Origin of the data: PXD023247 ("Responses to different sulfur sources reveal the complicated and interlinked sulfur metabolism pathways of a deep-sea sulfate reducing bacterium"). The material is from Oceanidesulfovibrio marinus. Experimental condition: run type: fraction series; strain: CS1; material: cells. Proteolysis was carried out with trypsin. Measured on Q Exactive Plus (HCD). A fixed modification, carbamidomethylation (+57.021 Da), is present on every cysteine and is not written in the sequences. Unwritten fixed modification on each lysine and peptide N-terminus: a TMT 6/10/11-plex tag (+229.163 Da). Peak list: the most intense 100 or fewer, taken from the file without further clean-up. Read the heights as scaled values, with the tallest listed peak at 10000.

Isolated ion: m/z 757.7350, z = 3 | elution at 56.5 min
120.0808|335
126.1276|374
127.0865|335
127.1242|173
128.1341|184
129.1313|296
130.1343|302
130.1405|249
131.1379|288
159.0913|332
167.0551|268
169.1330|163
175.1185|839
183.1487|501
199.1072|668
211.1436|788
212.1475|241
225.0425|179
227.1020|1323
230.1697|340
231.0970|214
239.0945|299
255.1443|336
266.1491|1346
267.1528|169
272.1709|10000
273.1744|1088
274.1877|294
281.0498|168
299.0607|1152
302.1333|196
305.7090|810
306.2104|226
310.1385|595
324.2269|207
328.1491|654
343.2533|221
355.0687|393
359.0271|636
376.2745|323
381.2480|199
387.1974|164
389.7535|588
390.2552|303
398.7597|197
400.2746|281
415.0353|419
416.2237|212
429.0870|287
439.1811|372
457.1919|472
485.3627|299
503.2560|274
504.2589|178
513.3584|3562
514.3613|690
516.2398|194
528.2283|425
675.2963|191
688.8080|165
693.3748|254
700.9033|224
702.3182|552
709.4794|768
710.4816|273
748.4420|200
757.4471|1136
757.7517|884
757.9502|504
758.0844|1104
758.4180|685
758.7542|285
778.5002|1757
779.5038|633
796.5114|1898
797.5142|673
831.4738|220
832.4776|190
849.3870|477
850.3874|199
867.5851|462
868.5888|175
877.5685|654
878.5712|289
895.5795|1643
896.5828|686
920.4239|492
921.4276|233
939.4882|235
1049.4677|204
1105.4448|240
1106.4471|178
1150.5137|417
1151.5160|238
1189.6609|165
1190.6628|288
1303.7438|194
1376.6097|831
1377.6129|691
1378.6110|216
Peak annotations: 175.1185 y1 | 272.1709 y2 | 387.1974 y3 | 516.2398 y4 | 702.3182 y5 | 849.3870 y6 | 920.4239 y7 | 1049.4677 y8 | 1150.5137 y9 | 1376.6097 y11 | 688.8080 y11^2 | 343.2533 b1 | 400.2746 b2 | 513.3584 b3 | 709.4794 b5 | 796.5114 b6 | 895.5795 b7 | 255.1443 y2-NH3 | 778.5002 b6-H2O | 877.5685 b7-H2O | 485.3627 a3 | 867.5851 a7 | 183.1487 internal LP-CO | 199.1072 internal PE-CO | 211.1436 internal LP | 227.1020 internal PE | 231.0970 internal ET | 302.1333 internal TEA | 310.1385 internal PET-H2O | 328.1491 internal PET | 457.1919 internal PETE | 528.2283 internal PETEA | 675.2963 internal PETEAF | 120.0808 Imm-F | 159.0913 Imm-W | 230.1697 cleaved tag | 126.1276 reporter | 127.1242 reporter | 128.1341 reporter | 129.1313 reporter | 130.1343 reporter | 130.1405 reporter | 131.1379 reporter | 212.1475 internal LP isotope | 273.1744 y2 isotope | 514.3613 b3 isotope | 710.4816 b5 isotope | 779.5038 b6-H2O isotope | 797.5142 b6 isotope | 850.3874 y6 isotope | 868.5888 a7 isotope | 878.5712 b7-H2O isotope | 896.5828 b7 isotope | 921.4276 y7 isotope | 1151.5160 y9 isotope | 1377.6129 y11 isotope | 1378.6110 y11 2nd isotope
Top candidate: LGLPVSVPETEAFWEDPR (0.99)
PTMs: only the fixed ones
Molecular formula: C102[13C]4H160N23[15N]O31
Mass error: +2.0 ppm
Explained intensity: 71%
Measured neutral mass: 2270.183 Da